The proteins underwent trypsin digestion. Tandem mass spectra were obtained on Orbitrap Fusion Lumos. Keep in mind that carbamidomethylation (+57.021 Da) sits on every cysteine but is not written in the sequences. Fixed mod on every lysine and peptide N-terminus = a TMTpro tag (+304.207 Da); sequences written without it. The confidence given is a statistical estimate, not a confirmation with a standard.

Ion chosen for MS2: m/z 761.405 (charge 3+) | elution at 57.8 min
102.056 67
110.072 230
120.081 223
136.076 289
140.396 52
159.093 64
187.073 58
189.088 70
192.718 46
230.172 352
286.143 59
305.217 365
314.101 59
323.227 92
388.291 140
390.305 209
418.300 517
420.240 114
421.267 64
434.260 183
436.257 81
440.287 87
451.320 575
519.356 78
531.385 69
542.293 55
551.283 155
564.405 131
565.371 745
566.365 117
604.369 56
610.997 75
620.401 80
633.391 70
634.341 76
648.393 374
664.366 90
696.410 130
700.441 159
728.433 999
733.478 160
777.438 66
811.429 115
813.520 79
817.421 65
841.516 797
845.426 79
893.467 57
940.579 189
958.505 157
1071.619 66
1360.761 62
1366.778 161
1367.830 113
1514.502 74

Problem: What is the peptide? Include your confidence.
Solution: IFYLVADSEEDMNK
Est. probability: 0.99

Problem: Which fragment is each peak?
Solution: 451.320 is y_1, 696.410 is y_3, 811.429 is y_4, 418.300 is b_1, 565.371 is b_2, 728.433 is b_3, 841.516 is b_4, 940.579 is b_5, 390.305 is a_1, 700.441 is a_3, 813.520 is a_4, 187.073 is internal-AD, 286.143 is internal-VAD, 102.056 is immonium E, 120.081 is immonium F, 136.076 is immonium Y, 305.217 is intact tag

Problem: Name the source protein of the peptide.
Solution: GRB2-associated-binding protein 1 (Gab1, Q9QYY0), residues 93 to 106.

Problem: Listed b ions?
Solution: b1, b2, b3, b4 and b5.

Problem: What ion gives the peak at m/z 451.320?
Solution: Peak at m/z 451.320, assigned y_1: the last residue (K), charge 1+.